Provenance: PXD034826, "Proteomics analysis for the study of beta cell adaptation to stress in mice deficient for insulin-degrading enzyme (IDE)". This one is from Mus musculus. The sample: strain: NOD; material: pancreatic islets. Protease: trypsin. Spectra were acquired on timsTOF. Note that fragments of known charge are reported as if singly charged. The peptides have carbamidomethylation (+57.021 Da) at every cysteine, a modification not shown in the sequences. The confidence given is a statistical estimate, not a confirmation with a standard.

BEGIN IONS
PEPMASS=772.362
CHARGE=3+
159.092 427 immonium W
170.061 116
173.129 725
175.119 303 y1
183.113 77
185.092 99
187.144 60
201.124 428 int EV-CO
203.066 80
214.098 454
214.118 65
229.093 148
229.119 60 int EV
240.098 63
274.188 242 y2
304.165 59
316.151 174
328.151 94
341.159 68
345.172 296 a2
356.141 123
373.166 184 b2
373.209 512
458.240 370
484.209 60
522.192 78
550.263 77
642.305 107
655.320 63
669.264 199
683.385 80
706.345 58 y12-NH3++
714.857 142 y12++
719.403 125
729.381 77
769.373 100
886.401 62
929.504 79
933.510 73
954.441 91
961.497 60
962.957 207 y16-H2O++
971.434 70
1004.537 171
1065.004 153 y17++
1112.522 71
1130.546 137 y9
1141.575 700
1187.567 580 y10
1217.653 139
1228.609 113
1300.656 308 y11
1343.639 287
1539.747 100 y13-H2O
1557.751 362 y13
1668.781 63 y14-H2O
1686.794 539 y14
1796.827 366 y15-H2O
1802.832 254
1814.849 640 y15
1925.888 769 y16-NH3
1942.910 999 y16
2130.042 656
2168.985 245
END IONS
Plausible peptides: {"WWQQEEQLGPEESREEVR": "confident, 99%"}
Modifications: none
Molecular formula: C100H147N29O35
Share of listed intensity explained: 50%
Cleavages seen: 11 of 17
Observed mass: 2314.064 Da
Residues the ladder does not order: P10-E16